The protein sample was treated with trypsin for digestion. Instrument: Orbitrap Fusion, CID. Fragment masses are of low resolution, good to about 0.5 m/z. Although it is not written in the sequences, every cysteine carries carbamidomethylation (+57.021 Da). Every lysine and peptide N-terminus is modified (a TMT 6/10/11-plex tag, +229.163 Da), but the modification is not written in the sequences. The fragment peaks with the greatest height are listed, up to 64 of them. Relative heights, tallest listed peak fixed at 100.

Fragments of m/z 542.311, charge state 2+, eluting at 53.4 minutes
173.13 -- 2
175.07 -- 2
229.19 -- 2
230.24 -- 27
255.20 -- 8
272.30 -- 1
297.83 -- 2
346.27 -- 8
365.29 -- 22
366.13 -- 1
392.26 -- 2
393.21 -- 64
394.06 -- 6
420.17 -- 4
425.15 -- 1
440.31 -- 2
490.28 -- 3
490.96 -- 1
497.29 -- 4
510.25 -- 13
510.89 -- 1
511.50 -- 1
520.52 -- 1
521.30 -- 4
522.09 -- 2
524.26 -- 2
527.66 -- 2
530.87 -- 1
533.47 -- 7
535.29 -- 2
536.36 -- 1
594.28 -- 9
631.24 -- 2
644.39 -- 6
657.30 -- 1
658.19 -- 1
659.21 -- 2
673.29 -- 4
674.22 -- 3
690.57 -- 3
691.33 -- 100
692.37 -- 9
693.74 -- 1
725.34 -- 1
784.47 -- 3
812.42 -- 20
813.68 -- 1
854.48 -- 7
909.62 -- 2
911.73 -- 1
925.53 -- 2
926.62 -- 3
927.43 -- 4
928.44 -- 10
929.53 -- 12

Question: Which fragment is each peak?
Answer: y5 at 497.29; y6 at 594.28; y6 2+ at 297.83; y7 at 691.33; y7 2+ at 346.27; b1 at 393.21; b2 at 490.28; b4 at 644.39; b6 at 812.42; y2-NH3 at 255.20; y7-H2O at 673.29; a1 at 365.29; a6 at 784.47; prec-H2O 2+ at 533.47; b1 isotope at 394.06; y7 isotope at 692.37

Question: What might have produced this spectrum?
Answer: YPPGPAPR, probability 0.99

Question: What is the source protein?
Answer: RRM domain-containing protein (PAPYR_5114, A0ABQ8UIK3), residues 528 to 535.